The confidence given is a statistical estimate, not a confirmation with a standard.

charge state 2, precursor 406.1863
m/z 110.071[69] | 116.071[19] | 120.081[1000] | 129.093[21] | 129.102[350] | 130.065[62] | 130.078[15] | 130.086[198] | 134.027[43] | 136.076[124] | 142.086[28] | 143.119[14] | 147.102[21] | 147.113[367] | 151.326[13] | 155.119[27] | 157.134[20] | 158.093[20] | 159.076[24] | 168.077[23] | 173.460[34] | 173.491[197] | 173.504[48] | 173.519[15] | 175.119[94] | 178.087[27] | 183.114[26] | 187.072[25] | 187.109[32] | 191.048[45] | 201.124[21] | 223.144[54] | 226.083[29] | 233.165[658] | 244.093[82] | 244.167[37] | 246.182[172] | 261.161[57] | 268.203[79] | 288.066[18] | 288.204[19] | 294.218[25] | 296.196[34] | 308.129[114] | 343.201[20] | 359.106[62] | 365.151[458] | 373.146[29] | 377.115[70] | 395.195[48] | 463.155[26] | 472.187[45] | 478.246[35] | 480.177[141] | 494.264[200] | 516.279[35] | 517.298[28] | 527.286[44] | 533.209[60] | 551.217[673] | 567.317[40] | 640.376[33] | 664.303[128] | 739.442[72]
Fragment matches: 147.113: y1, 308.129: y2, 365.151: y3, 480.177: y4, 551.217: y5, 664.303: y6, 261.161: b2, 129.102: y1-18, 130.086: y1-17, 463.155: y4-17, 533.209: y5-18, 233.165: a2, 159.076: AD-28 internal, 187.072: AD internal, 244.093: ADG internal, 120.081: immonium F
Candidates:
1. FIADGC[Carboxymethyl]K, 99%
PTMs: carboxymethylation on C6 | Chemical formula: C35H54N8O12S | Calculated monoisotopic mass: 810.3582 Da | Intensity explained: 66% | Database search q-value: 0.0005 | Source protein: BAR/IMD domain-containing adapter protein 2-like 1 (BAIAP2L1, Q9UHR4) | Location: 177-183 | Measured neutral mass: 810.358 Da | Residues whose order the peaks leave open: none

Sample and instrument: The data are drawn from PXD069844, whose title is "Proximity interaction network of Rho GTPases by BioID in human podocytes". The analysed material came from Homo sapiens. Sample details: material: immortalized podocytes, streptavidin pulldown; treatment: BioID bait Rac1; genotype: nucleotide-free mutant. Protease: trypsin. MS/MS acquired on Orbitrap Fusion.